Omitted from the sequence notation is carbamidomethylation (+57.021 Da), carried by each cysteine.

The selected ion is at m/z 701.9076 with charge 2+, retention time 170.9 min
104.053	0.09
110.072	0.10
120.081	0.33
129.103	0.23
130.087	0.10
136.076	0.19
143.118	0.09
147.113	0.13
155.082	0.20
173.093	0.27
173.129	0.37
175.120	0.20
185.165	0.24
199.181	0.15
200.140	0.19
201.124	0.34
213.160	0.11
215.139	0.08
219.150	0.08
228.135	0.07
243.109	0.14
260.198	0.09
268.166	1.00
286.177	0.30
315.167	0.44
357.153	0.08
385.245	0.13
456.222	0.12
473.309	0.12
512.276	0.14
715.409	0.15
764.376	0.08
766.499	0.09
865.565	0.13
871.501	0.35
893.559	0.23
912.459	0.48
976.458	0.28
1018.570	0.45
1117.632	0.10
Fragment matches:
120.081  immonium F
129.103  y1-H2O+
130.087  y1-NH3+
147.113  y1+
155.082  b2-H2O+
173.093  b2+
185.165  int. IV-CO
213.160  int. IV
215.139  int. TI
243.109  int. NQ
260.198  y2+
268.166  b3-H2O+
286.177  b3+
357.153  int. NQN
385.245  b4+
456.222  int. VNQN
473.309  y4+
715.409  y6+
871.501  y8+
1018.570  y9+
1117.632  y10+
Likeliest peptide: ATIVFGVNQNVLK (very high, 99%)
Formula: C64H107N17O18 | Cleavages seen: 8 of 12 | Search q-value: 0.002 | Observed mass: 1401.801 Da | Residues whose order the peaks leave open: A1-T2, G6-V7, N8-Q9, N10-V11

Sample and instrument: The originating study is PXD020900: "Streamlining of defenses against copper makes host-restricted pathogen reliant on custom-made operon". The origin of the sample is Bordetella bronchiseptica. Recorded for this sample: material: cells; medium: Stainer-Scholte medium. Digested with trypsin. What were the spectra measured on? Q Exactive.